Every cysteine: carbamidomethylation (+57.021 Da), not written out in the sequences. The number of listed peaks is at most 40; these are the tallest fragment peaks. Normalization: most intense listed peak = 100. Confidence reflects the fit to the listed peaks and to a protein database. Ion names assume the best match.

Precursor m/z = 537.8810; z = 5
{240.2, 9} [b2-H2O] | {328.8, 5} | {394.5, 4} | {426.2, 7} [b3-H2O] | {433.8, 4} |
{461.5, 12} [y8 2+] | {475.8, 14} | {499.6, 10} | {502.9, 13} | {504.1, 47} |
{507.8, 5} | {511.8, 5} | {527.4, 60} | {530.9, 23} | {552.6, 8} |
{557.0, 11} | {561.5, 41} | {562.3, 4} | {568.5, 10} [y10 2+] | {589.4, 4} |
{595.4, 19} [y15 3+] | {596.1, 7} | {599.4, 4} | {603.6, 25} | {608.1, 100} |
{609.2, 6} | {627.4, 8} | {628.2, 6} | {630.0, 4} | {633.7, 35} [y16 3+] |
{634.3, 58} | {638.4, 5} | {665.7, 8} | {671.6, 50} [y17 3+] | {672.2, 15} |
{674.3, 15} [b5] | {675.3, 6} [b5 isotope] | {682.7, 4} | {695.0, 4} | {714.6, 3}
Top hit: EQWTELDEDKLYLTPHVEAIKK
Match confidence: strong
Modifications: none
Molecular formula: C122H189N29O39
Monoisotopic mass: 2684.3697 Da
Precursor error: -0.4 ppm
Bonds covered: 5 of 21
Measured neutral mass: 2684.369 Da
Residues whose order the peaks leave open: E1-E5, E8-Y12, L13-T14, P15-K22

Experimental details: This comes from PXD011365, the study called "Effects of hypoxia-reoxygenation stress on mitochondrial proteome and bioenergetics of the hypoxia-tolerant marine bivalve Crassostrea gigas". Sample origin: Magallana gigas. Cleavage enzyme: trypsin. Fragments were measured at unit resolution, so match them within 0.5 m/z.